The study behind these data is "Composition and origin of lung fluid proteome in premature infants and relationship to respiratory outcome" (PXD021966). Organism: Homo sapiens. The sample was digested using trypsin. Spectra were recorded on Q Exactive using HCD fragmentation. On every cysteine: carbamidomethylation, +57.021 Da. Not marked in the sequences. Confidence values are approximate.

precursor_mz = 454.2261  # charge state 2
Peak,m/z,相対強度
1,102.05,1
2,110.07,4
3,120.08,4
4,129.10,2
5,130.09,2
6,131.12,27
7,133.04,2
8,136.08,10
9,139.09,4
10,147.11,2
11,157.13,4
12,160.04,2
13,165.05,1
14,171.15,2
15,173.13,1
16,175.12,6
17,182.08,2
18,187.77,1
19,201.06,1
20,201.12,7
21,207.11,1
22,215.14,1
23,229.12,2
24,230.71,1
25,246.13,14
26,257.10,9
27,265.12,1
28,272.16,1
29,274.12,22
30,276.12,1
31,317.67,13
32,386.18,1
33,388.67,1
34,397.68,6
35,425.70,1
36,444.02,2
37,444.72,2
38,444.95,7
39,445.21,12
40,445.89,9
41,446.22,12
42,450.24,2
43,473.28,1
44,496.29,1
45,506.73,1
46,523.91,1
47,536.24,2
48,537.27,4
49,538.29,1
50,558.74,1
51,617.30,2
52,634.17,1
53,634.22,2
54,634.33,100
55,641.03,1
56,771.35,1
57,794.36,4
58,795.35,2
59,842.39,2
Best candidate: ICPSFQR, high, 98%
Mods: only the fixed ones | Monoisotopic mass: 906.4382 Da | Precursor mass error: -0.6 ppm | Share of listed intensity explained: 53% | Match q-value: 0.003 | Organism: Homo sapiens | Neutral mass: 906.438 Da | Termini: one end was not made by the enzyme
Peak assignments: Imm-F 120.08, Imm-C(cam) 133.04, y1 175.12, a2 246.13, b2 274.12, y5 2+ 317.67, y6-H2O 2+ 388.67, y6 2+ 397.68, y3 450.24, y4 537.27, y5-NH3 617.30, y5 634.33, y6 794.36